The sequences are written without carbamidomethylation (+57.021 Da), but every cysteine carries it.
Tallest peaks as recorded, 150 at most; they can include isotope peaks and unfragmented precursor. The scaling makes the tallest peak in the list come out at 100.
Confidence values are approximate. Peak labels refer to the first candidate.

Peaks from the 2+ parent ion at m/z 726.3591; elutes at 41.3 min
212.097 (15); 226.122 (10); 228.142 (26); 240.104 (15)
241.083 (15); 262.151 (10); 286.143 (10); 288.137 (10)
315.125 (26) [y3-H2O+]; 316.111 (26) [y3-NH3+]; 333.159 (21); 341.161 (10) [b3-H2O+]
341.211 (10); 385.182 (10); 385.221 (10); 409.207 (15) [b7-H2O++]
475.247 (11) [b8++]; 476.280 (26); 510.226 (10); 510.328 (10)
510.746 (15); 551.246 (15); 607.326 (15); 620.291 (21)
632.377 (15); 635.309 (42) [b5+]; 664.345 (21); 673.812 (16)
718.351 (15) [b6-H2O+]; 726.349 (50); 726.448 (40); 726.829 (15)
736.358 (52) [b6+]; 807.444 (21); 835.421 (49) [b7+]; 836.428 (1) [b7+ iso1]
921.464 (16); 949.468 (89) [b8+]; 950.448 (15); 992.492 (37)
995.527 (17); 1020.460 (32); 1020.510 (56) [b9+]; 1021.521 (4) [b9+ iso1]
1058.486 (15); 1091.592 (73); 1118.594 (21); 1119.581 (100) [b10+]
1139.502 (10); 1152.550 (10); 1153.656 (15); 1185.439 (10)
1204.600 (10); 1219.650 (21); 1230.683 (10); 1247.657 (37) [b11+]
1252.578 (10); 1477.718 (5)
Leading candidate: RSDLYTVNAVQEG, 99%
Chemical formula: C61H98N18O23
Theoretical neutral mass: 1450.7052 Da
Precursor mass error: -1.1 ppm
Explained intensity: 40%
Cleavages seen: 7 of 12
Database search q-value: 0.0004

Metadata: The sample originates from Oncorhynchus mykiss. The sample: material: posterior intestinal mucosa; treatment: Yersinia ruckeri biotype 2 (A7959-11) bath exposure; time: 3 days post exposure; extract: FASP tryptic digest. Proteins were subjected to digestion with trypsin. Recorded on TripleTOF 5600.